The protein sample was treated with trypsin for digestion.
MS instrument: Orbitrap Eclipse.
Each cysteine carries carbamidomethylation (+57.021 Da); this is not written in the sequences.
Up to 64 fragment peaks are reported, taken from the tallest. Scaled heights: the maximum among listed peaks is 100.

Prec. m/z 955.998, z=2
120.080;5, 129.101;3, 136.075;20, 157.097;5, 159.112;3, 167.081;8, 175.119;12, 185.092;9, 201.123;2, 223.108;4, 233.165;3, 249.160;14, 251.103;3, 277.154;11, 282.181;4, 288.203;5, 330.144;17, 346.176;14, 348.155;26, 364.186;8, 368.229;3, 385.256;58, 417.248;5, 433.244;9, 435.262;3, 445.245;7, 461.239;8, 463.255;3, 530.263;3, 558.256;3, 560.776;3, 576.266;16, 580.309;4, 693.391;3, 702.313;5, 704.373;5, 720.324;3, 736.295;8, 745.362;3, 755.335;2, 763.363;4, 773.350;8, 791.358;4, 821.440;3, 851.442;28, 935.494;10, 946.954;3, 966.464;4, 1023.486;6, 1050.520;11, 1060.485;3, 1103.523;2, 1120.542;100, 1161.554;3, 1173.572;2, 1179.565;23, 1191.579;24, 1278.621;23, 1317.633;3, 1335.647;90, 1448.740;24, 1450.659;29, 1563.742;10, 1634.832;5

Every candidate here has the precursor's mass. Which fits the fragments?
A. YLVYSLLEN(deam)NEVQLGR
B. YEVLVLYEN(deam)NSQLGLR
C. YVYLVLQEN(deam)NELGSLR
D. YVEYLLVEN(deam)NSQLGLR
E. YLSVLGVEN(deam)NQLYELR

Choice E, YLSVLGVEN(deam)NQLYELR. Matching the b and y ions to the spectrum gives 4 for A, 2 for B, 2 for C, 2 for D and 16 for E.

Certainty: secure
Ions assigned: y1 at 175.119; y2 at 288.203; y3 at 417.248; y4 at 580.309; y5 at 693.391; y6 at 821.440; y7 at 935.494; y8 at 1050.520; y9 at 1179.565; y10 at 1278.621; y11 at 1335.647; y12 at 1448.740; y14 at 1634.832; b2 at 277.154; b3 at 364.186; b4 at 463.255; y9-H2O at 1161.554; y11-H2O at 1317.633; b3-H2O at 346.176; b4-H2O at 445.245; a2 at 249.160; a4 at 435.262; immonium Y at 136.075